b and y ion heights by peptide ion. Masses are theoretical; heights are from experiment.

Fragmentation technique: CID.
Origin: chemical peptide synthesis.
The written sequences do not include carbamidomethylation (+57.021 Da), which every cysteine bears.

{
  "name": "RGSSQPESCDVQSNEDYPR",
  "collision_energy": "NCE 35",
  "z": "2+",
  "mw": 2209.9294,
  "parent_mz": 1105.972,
  "peakList": [[388.194, 30, "b4"], [435.235, 769, "y3"], [516.253, 80, "b5"], [550.262, 100, "y4"], [613.305, 20, "b6"], [679.305, 40, "y5"], [742.348, 240, "b7"], [793.348, 30, "y6"], [829.380, 30, "b8"], [880.380, 70, "y7"], [989.411, 60, "b9"], [999.411, 10, "y17 2+"], [1008.438, 40, "y8"], [1027.921, 10, "y18 2+"], [1107.506, 10, "y9"], [1203.506, 70, "b11"], [1222.533, 50, "y10"], [1331.564, 90, "b12"], [1382.564, 20, "y11"], [1418.596, 30, "b13"], [1469.596, 180, "y12"], [1532.639, 40, "b14"], [1661.682, 130, "b15"], [1695.692, 80, "y14"], [1776.709, 999, "b16"], [1939.772, 80, "b17"], [1997.814, 20, "y17"]]
}

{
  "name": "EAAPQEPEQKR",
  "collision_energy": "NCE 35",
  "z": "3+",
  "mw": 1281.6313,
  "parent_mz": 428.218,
  "peakList": [[329.188, 302, "y5 2+"], [393.709, 418, "y6 2+"], [457.738, 93, "y7 2+"], [506.265, 999, "y8 2+"], [541.783, 116, "y9 2+"]]
}

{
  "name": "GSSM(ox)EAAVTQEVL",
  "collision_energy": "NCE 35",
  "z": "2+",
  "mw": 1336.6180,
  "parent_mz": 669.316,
  "peakList": [[231.170, 20, "y2"], [360.213, 50, "y3"], [488.271, 80, "y4"], [508.171, 30, "b5"], [579.208, 160, "b6"], [589.319, 979, "y5"], [650.245, 380, "b7"], [688.388, 350, "y6"], [749.313, 999, "b8"], [759.425, 190, "y7"], [830.462, 50, "y8"], [850.361, 70, "b9"], [959.504, 20, "y9"], [978.420, 100, "b10"], [1107.462, 160, "b11"], [1206.531, 30, "b12"]]
}

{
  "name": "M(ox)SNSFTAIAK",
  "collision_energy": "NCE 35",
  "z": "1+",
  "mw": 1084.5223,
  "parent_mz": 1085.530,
  "peakList": [[331.234, 70, "y3"], [349.118, 70, "b3"], [402.271, 290, "y4"], [436.150, 70, "b4"], [503.319, 529, "y5"], [583.218, 60, "b5"], [650.387, 210, "y6"], [684.266, 100, "b6"], [737.419, 689, "y7"], [755.303, 300, "b7"], [851.462, 999, "y8"], [868.387, 470, "b8"], [938.494, 100, "y9"], [939.424, 400, "b9"]]
}

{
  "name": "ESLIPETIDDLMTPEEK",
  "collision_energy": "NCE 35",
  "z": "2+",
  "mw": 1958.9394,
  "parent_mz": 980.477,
  "peakList": [[330.166, 50, "b3"], [443.250, 100, "b4"], [502.251, 150, "y4"], [603.298, 90, "y5"], [734.339, 50, "y6"], [759.356, 559, "y13 2+"], [770.393, 10, "b7"], [815.898, 100, "y14 2+"], [847.423, 30, "y7"], [883.477, 20, "b8"], [962.450, 30, "y8"], [998.504, 20, "b9"], [1077.477, 110, "y9"], [1113.531, 10, "b10"], [1190.561, 50, "y10"], [1226.615, 20, "b11"], [1291.609, 60, "y11"], [1357.656, 50, "b12"], [1420.651, 10, "y12"], [1458.703, 90, "b13"], [1517.704, 999, "y13"], [1630.788, 10, "y14"]]
}

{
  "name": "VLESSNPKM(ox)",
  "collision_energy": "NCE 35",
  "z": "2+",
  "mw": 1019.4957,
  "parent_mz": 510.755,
  "peakList": [[166.053, 180, "y1"], [213.160, 390, "b2"], [294.148, 90, "y2"], [340.158, 10, "y6 2+"], [342.202, 120, "b3"], [391.201, 470, "y3"], [404.679, 90, "y7 2+"], [428.232, 30, "b8 2+"], [429.234, 70, "b4"], [461.221, 110, "y8 2+"], [505.244, 30, "y4"], [592.276, 140, "y5"], [630.309, 170, "b6"], [679.308, 410, "y6"], [808.351, 999, "y7"], [855.457, 330, "b8"], [921.435, 40, "y8"]]
}

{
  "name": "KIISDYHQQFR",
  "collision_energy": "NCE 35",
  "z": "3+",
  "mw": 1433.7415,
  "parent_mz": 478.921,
  "peakList": [[175.119, 50, "y1"], [225.627, 40, "y3 2+"], [242.186, 20, "b2"], [322.187, 30, "y2"], [355.270, 20, "b3"], [358.185, 90, "y5 2+"], [429.229, 60, "b7 2+"], [439.717, 999, "y6 2+"], [442.302, 30, "b4"], [450.246, 90, "y3"], [493.259, 20, "b8 2+"], [497.230, 30, "y7 2+"], [540.747, 280, "y8 2+"], [557.329, 380, "b5"], [578.305, 190, "y4"], [597.289, 480, "y9 2+"], [630.822, 50, "b10 2+"], [653.831, 819, "y10 2+"], [715.363, 50, "y5"], [720.393, 20, "b6"], [857.452, 10, "b7"], [878.427, 10, "y6"], [1080.486, 20, "y8"]]
}

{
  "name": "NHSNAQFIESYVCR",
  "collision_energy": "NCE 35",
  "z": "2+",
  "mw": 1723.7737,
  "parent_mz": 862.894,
  "peakList": [[252.109, 130, "b2"], [335.150, 110, "y2"], [339.141, 70, "b3"], [434.218, 140, "y3"], [453.184, 70, "b4"], [524.221, 190, "b5"], [597.281, 170, "y4"], [601.287, 10, "y9 2+"], [636.806, 50, "y10 2+"], [646.289, 10, "b11 2+"], [652.280, 200, "b6"], [684.313, 589, "y5"], [695.823, 20, "b12 2+"], [737.343, 30, "y12 2+"], [799.348, 340, "b7"], [805.873, 509, "y13 2+"], [813.356, 719, "y6"], [912.432, 300, "b8"], [926.440, 569, "y7"], [1041.475, 270, "b9"], [1073.508, 689, "y8"], [1128.507, 90, "b10"], [1201.567, 490, "y9"], [1272.604, 330, "y10"], [1291.570, 70, "b11"], [1386.647, 669, "y11"], [1390.639, 140, "b12"], [1473.679, 999, "y12"], [1550.669, 50, "b13"]]
}

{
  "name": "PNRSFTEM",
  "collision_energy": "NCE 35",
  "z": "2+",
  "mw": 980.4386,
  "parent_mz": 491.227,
  "peakList": [[150.058, 90, "y1"], [212.103, 20, "b2"], [279.101, 50, "y2"], [301.656, 10, "b5 2+"], [352.180, 80, "b6 2+"], [368.204, 90, "b3"], [380.149, 70, "y3"], [385.679, 20, "y6 2+"], [416.701, 999, "b7 2+"], [442.700, 10, "y7 2+"], [455.236, 60, "b4"], [527.217, 10, "y4"], [602.305, 240, "b5"], [614.249, 20, "y5"], [703.352, 280, "b6"], [770.350, 60, "y6"], [832.395, 420, "b7"], [884.393, 60, "y7"]]
}

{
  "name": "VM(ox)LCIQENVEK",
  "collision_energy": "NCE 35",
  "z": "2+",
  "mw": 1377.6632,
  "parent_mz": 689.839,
  "peakList": [[247.111, 180, "b2"], [276.155, 70, "y2"], [360.195, 160, "b3"], [375.224, 50, "y3"], [489.267, 150, "y4"], [520.226, 120, "b4"], [566.787, 70, "y9 2+"], [618.309, 220, "y5"], [633.310, 170, "b5"], [640.305, 200, "y10 2+"], [746.368, 350, "y6"], [761.368, 90, "b6"], [859.452, 270, "y7"], [890.411, 80, "b7"], [1004.454, 40, "b8"], [1019.483, 490, "y8"], [1103.522, 120, "b9"], [1132.567, 999, "y9"], [1232.565, 90, "b10"]]
}